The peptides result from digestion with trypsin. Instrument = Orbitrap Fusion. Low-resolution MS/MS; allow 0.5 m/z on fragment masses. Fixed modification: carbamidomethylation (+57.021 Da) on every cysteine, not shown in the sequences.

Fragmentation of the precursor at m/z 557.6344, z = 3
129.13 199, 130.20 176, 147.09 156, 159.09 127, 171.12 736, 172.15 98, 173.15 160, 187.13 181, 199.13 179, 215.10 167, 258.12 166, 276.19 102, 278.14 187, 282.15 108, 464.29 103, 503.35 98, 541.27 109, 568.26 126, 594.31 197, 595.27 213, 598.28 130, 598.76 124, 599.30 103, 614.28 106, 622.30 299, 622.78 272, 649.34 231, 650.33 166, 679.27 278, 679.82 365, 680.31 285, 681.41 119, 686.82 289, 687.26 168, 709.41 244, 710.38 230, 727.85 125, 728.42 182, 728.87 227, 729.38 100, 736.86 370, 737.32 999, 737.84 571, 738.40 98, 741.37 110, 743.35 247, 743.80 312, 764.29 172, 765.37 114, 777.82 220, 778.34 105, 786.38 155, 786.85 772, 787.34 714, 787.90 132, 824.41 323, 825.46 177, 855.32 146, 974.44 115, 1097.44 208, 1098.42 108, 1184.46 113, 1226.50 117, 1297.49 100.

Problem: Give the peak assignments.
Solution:
147.09  y1
278.14  y2
464.29  y4
649.34  y6
764.29  y7
974.44  y9
594.31  y11++
679.82  y13++
737.32  y14++
786.85  y15++
199.13  b2
541.27  b6
129.13  y1-H2O
680.31  b7-NH3
171.12  a2
681.41  b7-NH3 iso1

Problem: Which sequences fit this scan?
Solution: VVDGLGRPIDGKGEMK, probability 99%

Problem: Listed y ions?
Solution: y1, y2, y4, y6, y7, y9, y11, y13, y14 and y15.

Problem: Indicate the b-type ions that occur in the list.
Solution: b2 and b6.

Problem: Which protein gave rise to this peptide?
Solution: ATP synthase subunit alpha (atpA, Q112Z6), residues 108 to 123.

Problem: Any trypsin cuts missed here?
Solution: missed=1; after K12.